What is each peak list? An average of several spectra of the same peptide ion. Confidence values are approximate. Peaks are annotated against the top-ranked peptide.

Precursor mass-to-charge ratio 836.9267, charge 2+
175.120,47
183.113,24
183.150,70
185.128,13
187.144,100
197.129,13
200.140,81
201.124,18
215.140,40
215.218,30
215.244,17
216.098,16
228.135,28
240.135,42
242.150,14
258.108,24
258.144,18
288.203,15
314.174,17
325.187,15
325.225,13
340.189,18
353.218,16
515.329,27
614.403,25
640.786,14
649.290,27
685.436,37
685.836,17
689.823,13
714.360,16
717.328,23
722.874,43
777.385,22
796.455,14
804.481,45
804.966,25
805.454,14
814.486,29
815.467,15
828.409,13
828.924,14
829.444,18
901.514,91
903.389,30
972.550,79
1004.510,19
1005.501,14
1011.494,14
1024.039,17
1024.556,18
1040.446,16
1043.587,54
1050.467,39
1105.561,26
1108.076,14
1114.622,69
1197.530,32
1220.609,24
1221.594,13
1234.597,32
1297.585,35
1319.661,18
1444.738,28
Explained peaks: y7 777.385, y9 +NI 1004.510, y10 +T 1105.561, y11 +E 1234.597, y13 +PI 1444.738, y13++ 722.874, y2-H2O 200.140, y13-NH3++ 714.360, a2 201.124, p-NH3++ 828.409, p-NH3++ iso1 828.924, y9 iso1 1005.501
Best hit: N[+0.9840]LPIETNIMDLEAAK (confidence 90%)
Formula: C72H121N17O26S | Explained intensity: 18% | Order taken from the database: N1-L2, P3-I4, N7-I8, M9-K15

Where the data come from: Species of origin: Escherichia coli. Spectra were acquired by HCD fragmentation.